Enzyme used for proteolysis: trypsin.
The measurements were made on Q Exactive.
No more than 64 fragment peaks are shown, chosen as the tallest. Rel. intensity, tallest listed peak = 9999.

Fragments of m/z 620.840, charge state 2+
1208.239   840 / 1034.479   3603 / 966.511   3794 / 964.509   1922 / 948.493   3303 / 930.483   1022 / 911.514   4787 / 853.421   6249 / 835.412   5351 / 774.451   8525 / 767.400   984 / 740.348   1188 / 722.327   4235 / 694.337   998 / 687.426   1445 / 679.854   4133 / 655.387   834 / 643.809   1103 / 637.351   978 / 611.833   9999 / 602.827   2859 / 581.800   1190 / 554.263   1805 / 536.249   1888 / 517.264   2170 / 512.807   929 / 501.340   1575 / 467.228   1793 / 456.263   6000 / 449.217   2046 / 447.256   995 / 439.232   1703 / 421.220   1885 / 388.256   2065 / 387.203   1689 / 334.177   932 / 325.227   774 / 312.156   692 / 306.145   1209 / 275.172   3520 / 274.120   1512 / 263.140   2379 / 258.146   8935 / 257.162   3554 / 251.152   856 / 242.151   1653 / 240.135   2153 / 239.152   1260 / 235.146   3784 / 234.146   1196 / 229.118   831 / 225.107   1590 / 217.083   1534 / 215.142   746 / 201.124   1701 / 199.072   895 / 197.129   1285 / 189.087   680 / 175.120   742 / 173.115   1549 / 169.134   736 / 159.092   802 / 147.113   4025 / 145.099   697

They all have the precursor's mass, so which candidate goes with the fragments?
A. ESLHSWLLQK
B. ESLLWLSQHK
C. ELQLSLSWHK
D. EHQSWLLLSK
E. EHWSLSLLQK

Option A, ESLHSWLLQK.

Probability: 0.99
Identified fragments: y1 147.113, immonium W 159.092, a2 189.087, b2-H2O 199.072, int(SL) 201.124, b2 217.083, int(LQ) 242.151, int(LH) 251.152, y2-H2O 257.162, y2-NH3 258.146, int(SW) 274.120, y2 275.172, b3-H2O 312.156, int(SWL) 387.203, y3 388.256, a4 439.232, y7-H2O 2+ 447.256, b4-H2O 449.217, y7 2+ 456.263, b4 467.228, y4 501.340, y8 2+ 512.807, b5-H2O 536.249, b5 554.263, p-H2O 2+ 611.833, y5 687.426, b6-H2O 722.327, b6 740.348, y6 774.451, b7-H2O 835.412, b7 853.421, y7 911.514, b8-H2O 948.493, b8 966.511